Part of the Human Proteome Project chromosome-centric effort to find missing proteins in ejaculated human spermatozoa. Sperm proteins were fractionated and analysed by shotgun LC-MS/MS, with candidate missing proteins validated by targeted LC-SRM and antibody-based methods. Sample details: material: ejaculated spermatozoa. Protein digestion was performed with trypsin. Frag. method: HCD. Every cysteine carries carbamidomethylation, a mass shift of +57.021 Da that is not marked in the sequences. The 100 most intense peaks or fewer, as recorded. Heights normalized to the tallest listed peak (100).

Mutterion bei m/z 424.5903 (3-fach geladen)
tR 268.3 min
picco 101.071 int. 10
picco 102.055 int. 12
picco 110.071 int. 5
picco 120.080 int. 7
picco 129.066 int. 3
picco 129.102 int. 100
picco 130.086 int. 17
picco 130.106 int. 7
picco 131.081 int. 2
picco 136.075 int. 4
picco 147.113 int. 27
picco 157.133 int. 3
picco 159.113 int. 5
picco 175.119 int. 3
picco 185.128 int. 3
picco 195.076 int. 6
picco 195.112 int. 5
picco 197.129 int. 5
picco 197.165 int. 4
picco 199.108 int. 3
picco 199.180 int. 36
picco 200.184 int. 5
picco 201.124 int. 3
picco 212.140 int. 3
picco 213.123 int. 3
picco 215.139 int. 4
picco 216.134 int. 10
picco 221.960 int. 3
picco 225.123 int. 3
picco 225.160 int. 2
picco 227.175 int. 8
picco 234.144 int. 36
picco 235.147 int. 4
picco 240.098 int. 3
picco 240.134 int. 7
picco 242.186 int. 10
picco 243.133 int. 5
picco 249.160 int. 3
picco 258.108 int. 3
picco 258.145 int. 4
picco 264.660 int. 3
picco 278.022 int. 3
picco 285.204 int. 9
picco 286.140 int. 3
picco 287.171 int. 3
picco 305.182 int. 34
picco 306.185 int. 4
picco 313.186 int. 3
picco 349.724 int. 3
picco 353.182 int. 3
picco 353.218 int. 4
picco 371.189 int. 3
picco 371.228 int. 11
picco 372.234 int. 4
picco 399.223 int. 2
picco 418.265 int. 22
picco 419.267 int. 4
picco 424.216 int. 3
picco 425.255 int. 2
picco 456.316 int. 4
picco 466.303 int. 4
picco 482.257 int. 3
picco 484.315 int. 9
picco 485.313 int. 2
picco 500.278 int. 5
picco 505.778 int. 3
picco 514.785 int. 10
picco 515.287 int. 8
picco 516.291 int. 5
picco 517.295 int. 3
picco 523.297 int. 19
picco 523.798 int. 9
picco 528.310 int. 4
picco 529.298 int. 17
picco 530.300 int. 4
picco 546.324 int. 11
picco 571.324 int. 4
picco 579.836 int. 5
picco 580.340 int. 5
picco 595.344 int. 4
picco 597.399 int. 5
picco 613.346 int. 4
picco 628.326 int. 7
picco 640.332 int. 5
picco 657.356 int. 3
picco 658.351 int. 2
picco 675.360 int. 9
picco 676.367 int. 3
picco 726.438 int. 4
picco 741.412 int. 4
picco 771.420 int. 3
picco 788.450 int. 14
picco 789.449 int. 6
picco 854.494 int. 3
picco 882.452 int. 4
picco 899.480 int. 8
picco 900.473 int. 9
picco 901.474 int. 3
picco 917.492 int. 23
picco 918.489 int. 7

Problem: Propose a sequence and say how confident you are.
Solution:
#1 LLKELEQLASK (0.99)

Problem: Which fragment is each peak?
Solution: 147.113 [y1] | 234.144 [y2] | 305.182 [y3] | 418.265 [y4] | 546.324 [y5] | 675.360 [y6] | 788.450 [y7] | 917.492 [y8] | 523.297 [y9(2+)] | 579.836 [y10(2+)] | 227.175 [b2] | 484.315 [b4] | 597.399 [b5] | 726.438 [b6] | 854.494 [b7] | 129.102 [y1-H2O] | 130.086 [y1-NH3] | 216.134 [y2-H2O] | 287.171 [y3-H2O] | 201.124 [y4-NH3(2+)] | 528.310 [y5-H2O] | 529.298 [y5-NH3] | 264.660 [y5-H2O(2+)] | 657.356 [y6-H2O] | 771.420 [y7-NH3] | 899.480 [y8-H2O] | 900.473 [y8-NH3] | 514.785 [y9-NH3(2+)] | 571.324 [y10-NH3(2+)] | 466.303 [b4-H2O] | 199.180 [a2] | 456.316 [a4] | 157.133 [int LA-CO] | 185.128 [int LA] | 215.139 [int EL-CO] | 225.123 [int EL-H2O] | 240.098 [int EQ-H2O] | 240.134 [int KE-H2O] | 242.186 [int LK] | 243.133 [int EL] | 258.108 [int EQ] | 258.145 [int KE] | 313.186 [int QLA] | 353.182 [int LEQ-H2O] | 353.218 [int LKE-H2O] | 371.189 [int LEQ] | 371.228 [int LKE] | 101.071 [imm(Q)] | 102.055 [imm(E)] | 130.106 [y1-H2O 13C] | 200.184 [a2 13C] | 235.147 [y2 13C] | 306.185 [y3 13C] | 372.234 [int LKE 13C] | 419.267 [y4 13C] | 515.287 [y9-NH3(2+) 13C] | 523.798 [y9(2+) 13C] | 530.300 [y5-NH3 13C] | 580.340 [y10(2+) 13C] | 676.367 [y6 13C] | 789.449 [y7 13C] | 901.474 [y8-NH3 13C] | 918.489 [y8 13C]

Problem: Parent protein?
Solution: Actin-related protein T2 (ACTRT2, Q8TDY3), residues 315 to 325.